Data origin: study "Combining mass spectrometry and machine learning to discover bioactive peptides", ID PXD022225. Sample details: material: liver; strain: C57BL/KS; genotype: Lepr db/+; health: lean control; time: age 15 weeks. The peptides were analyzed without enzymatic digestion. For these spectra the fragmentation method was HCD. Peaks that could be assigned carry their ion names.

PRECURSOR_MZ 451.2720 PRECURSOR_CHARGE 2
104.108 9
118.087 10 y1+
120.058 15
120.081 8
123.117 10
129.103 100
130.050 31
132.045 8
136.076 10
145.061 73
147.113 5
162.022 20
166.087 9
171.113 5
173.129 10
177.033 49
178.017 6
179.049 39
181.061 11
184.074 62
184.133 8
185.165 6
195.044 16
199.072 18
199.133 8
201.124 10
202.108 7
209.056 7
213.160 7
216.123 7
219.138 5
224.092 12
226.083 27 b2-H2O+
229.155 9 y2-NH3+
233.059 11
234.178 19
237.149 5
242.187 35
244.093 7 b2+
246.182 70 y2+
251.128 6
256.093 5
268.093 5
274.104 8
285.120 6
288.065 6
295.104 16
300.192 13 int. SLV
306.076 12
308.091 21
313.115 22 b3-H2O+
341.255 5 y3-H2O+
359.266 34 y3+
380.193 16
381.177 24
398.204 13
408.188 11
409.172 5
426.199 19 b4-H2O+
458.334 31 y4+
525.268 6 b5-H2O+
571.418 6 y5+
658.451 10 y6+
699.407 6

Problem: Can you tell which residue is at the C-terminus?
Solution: V, that is, valine.

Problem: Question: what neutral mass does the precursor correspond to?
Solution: 900.529 Da, which is the difference m/z − 1.00728 multiplied by 2.

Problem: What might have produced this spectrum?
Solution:
1. ENSLVLKV	secure